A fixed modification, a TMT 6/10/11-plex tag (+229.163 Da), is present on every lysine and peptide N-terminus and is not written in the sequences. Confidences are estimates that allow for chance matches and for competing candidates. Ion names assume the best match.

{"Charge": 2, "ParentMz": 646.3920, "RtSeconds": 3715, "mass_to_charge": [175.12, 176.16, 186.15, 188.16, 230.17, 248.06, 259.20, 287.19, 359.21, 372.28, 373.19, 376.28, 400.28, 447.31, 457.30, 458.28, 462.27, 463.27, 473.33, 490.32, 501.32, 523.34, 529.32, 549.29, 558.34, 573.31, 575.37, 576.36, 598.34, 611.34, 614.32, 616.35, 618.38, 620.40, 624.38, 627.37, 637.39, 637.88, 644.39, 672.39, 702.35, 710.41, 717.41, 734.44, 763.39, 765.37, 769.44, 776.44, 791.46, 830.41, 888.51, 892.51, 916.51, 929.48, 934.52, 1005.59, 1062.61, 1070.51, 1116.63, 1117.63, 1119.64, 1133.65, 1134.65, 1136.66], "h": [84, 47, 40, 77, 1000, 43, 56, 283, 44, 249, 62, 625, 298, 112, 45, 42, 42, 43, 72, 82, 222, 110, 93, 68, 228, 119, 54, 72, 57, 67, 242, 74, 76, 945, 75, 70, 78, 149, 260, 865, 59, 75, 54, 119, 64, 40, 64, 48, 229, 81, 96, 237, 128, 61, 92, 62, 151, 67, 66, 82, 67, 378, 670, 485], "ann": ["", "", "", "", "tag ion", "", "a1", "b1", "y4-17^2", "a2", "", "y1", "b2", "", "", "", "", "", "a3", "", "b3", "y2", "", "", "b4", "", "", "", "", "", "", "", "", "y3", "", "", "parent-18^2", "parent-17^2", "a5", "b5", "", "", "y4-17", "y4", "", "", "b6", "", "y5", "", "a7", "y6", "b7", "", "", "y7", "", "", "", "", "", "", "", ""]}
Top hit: GLTGNPFK
Confidence in the match: 99%
Formula: C54[13C]8H100N12[15N]2O15
Theoretical neutral mass: 1290.7702 Da
Precursor mass error: -0.6 ppm
Intensity explained: 60%
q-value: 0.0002
Protein: Dumpy, isoform Q (dpy, M9PB30)
Further peaks fit a co-eluting peptide: EVDEQM[Oxidation]LNIQNK, 3+, precursor 645.68. Ions: b2 458.28, y2 490.32, b3 573.31, y3 618.38, b4 702.35, b5 830.41

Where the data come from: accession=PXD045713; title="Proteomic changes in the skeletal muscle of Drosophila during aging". The sample is from Drosophila melanogaster. Thoraces (50 per sample) homogenised in 8 M urea, LysC/trypsin digestion, TMT 10-plex labelling, pooled, basic pH reverse-phase fractionation, acidic pH C18 nanoLC-MS/MS on Orbitrap Fusion, data-dependent HCD. Conditions of this sample: run type: fraction series; strain: w1118; material: thorax (skeletal muscle), male; mixed conditions: age 1 week and 8 weeks; fraction: 9. Proteolytic enzyme: trypsin. Setup: Orbitrap Fusion, HCD.